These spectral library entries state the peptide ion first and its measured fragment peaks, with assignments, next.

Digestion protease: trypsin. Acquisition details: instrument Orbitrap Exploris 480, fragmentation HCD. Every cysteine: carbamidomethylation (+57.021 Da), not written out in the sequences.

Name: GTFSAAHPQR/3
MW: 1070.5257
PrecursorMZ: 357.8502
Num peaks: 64
120.079 35 imm F
129.100 14
130.084 5
131.079 14 a2
140.117 3
141.063 3 b2-H2O
147.111 7
155.014 3
155.116 3
159.074 8 b2
159.089 3
159.109 3
167.013 6
175.117 26 y1
183.109 11
200.136 22
201.120 3
207.109 5
209.101 3
217.093 3
269.145 11 y4 2+
269.995 3
271.973 6
276.152 3
285.005 5
286.006 27
286.938 4
287.003 54
288.003 85
288.132 3 b3-H2O
288.198 4
289.001 14
297.675 3
303.209 4
304.662 6 y5 2+
305.011 3
306.014 5
306.680 15
312.172 8
324.982 10
336.201 4
340.181 6 y6 2+
341.013 100
342.012 18
342.993 17
344.971 30
349.209 5
355.169 3
361.021 32
367.161 4
376.077 12
383.200 5 y3-NH3
383.695 14 y7 2+
399.054 10
400.225 31 y3
436.193 3
457.223 4
489.287 29
516.304 3
537.280 8 y4
608.318 6 y5
612.354 5
679.353 5 y6
766.386 6 y7
Estimated probability: 99%